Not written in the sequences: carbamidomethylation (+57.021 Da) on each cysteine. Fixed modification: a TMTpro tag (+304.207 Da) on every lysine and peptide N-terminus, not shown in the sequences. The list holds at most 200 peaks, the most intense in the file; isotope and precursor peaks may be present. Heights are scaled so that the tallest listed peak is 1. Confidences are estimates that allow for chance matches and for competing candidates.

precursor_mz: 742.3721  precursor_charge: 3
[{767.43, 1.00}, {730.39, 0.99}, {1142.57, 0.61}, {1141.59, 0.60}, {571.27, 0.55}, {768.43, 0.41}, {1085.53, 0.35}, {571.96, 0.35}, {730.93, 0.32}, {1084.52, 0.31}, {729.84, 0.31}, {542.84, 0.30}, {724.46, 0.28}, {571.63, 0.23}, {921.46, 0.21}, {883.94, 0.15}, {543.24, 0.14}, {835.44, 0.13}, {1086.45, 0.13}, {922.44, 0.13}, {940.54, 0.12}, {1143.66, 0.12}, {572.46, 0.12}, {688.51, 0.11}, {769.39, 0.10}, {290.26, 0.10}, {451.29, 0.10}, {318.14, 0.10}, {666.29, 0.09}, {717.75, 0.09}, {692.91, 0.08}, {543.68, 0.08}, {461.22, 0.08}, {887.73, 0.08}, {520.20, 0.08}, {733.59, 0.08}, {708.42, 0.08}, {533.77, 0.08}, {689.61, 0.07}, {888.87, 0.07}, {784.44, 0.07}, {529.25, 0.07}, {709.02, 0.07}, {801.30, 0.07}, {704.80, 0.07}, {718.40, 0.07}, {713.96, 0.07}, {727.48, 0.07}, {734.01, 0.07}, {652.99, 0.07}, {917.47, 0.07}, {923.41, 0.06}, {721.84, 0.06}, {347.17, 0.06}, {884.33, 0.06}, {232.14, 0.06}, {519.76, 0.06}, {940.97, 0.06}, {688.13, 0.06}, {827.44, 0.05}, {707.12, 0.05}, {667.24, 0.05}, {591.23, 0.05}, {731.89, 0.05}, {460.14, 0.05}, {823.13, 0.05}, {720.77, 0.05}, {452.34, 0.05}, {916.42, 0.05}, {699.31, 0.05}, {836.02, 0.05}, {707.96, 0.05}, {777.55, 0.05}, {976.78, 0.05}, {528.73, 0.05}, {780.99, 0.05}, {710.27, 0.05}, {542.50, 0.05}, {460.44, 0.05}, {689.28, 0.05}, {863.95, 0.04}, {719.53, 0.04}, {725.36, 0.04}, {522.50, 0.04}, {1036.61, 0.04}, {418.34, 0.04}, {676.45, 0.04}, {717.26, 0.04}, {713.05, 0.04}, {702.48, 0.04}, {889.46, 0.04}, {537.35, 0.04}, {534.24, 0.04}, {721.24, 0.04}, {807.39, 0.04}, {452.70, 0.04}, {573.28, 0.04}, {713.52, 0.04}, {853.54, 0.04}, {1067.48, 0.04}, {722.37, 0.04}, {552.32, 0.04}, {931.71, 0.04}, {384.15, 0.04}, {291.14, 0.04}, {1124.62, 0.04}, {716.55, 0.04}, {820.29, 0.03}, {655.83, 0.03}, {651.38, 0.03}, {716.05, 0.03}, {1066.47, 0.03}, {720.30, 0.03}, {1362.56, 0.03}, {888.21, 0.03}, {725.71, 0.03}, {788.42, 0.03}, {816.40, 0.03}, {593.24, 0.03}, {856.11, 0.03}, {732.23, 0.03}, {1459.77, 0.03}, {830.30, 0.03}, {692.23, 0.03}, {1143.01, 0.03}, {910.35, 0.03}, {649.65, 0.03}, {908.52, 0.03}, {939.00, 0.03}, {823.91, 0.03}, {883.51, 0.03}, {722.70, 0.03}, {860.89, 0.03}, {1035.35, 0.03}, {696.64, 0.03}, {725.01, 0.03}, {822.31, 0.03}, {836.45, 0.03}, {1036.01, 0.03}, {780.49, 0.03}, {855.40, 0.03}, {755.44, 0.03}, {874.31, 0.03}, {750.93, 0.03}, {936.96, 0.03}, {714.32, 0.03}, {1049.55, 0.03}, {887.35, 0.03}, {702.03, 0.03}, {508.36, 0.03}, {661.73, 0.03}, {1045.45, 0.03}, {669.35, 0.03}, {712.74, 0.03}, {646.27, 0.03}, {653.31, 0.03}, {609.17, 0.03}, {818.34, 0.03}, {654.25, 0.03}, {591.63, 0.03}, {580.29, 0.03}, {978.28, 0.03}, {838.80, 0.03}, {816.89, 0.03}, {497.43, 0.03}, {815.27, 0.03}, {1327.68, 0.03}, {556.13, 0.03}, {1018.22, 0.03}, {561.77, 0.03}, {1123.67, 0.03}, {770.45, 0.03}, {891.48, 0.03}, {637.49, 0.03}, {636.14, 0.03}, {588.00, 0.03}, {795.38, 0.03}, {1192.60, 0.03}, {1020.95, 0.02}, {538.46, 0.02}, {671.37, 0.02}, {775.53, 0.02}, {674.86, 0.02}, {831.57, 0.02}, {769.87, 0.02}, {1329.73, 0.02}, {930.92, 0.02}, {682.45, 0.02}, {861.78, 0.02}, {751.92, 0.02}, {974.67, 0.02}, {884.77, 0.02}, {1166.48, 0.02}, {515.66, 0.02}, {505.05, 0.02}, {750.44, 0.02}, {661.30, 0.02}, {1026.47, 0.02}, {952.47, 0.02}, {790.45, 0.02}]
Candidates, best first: {"ETMTPGYPQDLDIIDGR": 0.99}
Modifications: only the fixed ones | Formula: C90[13C]7H154N22[15N]2O33S | Calculated monoisotopic mass: 2224.1006 Da | Backbone bonds with an ion: 7 of 16 | Protein's organism: Homo sapiens | Order not shown by the fragments: E1-M3, P5-G6, P8-L11, D12-I14, G16-R17
Peaks accounted for: b4 767.43, y10 1141.59, y10++ 571.27, b4 iso1 768.43, b7 1084.52, y13++ 729.84, b7++ 542.84, b6 921.46, b6 iso1 922.44, y6 688.51, b3 666.29, b6++ 461.22, y3 347.17, y2 232.14

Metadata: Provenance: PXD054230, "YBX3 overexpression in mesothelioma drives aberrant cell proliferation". The sample comes from Homo sapiens. Proteins were digested with trypsin. Setup: Orbitrap Fusion Lumos, CID. MS2 resolution: low (0.5 m/z tolerance).